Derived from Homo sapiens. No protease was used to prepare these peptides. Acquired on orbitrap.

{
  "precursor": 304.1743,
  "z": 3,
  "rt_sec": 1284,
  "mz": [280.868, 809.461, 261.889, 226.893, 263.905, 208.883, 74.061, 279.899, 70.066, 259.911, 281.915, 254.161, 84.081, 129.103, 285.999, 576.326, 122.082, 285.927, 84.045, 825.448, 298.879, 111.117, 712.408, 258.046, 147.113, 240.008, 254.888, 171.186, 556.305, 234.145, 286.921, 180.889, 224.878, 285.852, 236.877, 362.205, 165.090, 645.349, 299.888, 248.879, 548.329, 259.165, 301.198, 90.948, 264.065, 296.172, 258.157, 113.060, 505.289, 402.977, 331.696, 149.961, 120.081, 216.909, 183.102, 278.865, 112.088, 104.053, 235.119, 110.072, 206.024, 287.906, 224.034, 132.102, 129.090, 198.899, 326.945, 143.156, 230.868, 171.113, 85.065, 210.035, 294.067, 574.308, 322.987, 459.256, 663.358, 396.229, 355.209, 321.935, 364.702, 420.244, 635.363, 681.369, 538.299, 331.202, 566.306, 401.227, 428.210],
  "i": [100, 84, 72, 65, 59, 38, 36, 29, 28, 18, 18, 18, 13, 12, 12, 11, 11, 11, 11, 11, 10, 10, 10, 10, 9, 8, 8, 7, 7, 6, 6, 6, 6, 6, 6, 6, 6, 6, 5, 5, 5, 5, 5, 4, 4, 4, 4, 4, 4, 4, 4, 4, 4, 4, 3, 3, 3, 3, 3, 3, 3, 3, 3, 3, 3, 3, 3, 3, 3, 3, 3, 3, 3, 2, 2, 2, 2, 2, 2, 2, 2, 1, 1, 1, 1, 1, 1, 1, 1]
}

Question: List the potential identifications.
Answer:
  TPRPPGASK (confident)

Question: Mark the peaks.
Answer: immonium P at 70.07, y(1)²⁺ at 74.06, immonium K-NH3 at 84.08, immonium R-NH3 at 112.09, y(1)-H2O at 129.10, y(1) at 147.11, a(2) at 171.11, y(2) at 234.15, b(3) at 355.21, y(4) at 362.21, y(8)-H2O²⁺ at 396.23, y(5) at 459.26, int(PRPPG) at 505.29, y(6)-H2O at 538.30, y(6) at 556.31, int(PRPPGA) at 576.33, y(7) at 712.41, y(8) at 809.46